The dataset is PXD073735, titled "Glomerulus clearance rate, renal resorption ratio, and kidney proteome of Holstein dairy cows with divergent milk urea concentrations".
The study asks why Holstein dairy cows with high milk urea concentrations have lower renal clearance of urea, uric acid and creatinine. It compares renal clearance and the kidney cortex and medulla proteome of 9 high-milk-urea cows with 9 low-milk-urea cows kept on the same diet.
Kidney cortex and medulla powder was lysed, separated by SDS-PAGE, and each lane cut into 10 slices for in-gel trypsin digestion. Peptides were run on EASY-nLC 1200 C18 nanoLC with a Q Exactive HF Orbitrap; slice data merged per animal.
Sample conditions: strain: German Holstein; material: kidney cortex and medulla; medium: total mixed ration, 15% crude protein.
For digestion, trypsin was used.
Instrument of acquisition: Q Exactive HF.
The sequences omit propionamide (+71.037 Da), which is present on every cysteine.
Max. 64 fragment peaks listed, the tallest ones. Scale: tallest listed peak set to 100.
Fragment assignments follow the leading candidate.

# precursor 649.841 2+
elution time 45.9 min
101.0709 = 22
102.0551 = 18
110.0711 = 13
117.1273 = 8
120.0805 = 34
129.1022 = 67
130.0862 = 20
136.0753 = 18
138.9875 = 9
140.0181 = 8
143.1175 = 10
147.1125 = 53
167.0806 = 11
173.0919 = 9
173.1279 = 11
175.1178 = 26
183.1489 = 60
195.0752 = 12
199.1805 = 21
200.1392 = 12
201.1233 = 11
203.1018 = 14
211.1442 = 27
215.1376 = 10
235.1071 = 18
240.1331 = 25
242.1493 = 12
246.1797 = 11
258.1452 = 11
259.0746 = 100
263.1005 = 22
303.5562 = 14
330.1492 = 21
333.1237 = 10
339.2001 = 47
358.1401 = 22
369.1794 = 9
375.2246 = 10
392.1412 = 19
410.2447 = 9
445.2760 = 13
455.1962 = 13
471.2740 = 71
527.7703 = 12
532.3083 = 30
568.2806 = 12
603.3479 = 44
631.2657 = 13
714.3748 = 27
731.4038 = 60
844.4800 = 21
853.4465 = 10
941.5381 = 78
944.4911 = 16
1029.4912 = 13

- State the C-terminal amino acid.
  Lysine, i.e. K.

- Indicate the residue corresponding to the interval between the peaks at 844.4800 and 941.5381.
  The residue mass of proline (P) is 97.0528, which matches the gap of 97.0581.

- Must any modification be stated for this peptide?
  Yes. Modification(s): cyclisation to pyroglutamate on the N-terminus and oxidation on M2.

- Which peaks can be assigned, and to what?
  147.1125 -> y1+, 246.1797 -> y2+, 445.2760 -> y4+, 532.3083 -> y5+, 603.3479 -> y6+, 731.4038 -> y7+, 844.4800 -> y8+, 941.5381 -> y9+, 471.2740 -> y9++, 259.0746 -> b2+, 358.1401 -> b3+, 455.1962 -> b4+, 568.2806 -> b5+, 129.1022 -> y1-H2O+, 130.0862 -> y1-NH3+, 714.3748 -> y7-NH3+, 195.0752 -> b2-CH4SO+, 330.1492 -> a3+, 183.1489 -> PL-CO internal, 211.1442 -> PL internal, 242.1493 -> LQ internal, 339.2001 -> PLQ internal, 101.0709 -> Q immonium

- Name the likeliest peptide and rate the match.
  [Gln->pyro-Glu]-QM[Oxidation]VPLQASAQVK
Posterior probability: 99%

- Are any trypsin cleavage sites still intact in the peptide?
  No.